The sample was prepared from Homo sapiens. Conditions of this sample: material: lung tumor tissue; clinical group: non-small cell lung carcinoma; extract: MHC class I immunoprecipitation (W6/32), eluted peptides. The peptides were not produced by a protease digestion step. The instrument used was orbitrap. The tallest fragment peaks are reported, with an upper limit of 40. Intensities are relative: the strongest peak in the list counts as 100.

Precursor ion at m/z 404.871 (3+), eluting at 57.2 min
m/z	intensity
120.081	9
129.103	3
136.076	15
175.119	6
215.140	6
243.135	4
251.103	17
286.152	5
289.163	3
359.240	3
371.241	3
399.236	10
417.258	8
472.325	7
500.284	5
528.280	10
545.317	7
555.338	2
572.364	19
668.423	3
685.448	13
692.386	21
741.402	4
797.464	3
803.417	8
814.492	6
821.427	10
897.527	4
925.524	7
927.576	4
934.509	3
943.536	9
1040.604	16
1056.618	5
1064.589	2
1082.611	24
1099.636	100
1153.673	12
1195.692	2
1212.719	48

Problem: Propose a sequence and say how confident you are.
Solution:
#1 DYLEFQKNR [0.99]

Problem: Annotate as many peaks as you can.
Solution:
mz,ion
175.119,y1
289.163,y2
417.258,y3
545.317,y4
692.386,y5
821.427,y6
934.509,y7
803.417,y6-H2O
251.103,a2
120.081,immonium F
136.076,immonium Y
Probable second peptide in the scan: REIEGRAIRL, charge 3, m/z 404.91; its peaks: b2 286.152, b3 399.236, y4 472.325, b4 528.280, y6 685.448, b6 741.402, y7 814.492, b8 925.524, y8 927.576, y9 1056.618